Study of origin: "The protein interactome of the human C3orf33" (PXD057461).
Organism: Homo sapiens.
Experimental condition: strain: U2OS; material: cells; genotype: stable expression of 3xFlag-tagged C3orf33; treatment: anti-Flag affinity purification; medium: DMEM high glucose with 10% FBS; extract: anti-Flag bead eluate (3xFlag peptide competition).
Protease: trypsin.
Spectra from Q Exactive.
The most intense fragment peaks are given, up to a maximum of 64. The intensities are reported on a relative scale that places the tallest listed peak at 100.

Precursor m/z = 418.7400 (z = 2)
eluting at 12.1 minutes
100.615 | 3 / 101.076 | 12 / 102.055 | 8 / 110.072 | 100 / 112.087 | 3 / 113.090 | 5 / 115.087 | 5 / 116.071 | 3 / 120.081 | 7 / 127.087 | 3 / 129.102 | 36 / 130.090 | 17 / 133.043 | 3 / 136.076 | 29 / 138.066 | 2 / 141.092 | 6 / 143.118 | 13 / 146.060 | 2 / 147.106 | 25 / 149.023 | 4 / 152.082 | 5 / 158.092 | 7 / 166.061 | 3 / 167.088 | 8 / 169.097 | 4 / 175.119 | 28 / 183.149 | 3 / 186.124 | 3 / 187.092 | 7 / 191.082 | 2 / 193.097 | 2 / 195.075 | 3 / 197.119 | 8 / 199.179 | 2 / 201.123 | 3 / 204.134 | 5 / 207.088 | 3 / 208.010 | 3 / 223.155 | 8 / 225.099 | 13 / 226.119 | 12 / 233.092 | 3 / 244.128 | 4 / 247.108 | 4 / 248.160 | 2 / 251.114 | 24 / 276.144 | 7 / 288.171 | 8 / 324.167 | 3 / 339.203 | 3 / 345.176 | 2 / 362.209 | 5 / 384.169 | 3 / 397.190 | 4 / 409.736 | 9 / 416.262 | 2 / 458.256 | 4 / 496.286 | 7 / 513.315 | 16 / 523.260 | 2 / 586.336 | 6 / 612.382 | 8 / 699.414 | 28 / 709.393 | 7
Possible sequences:
1. HSVPQIR | 99%
Elemental formula: C36H61N13O10 | Calculated mass: 835.4664 Da | Precursor error: -1.2 ppm | Explained intensity: 40% | Bond coverage: 5 of 6 | Protein match: E3 ubiquitin-protein ligase listerin (LTN1, O94822)
What each peak is: immonium H at 110.07, immonium R-NH3 at 112.09, y1-NH3 at 158.09, y1 at 175.12, b2-H2O at 207.09, b2 at 225.10, b3 at 324.17, internal-PQI at 339.20, p-H2O(2+) at 409.74, y3 at 416.26, y4-NH3 at 496.29, y4 at 513.32, y5 at 612.38, y6 at 699.41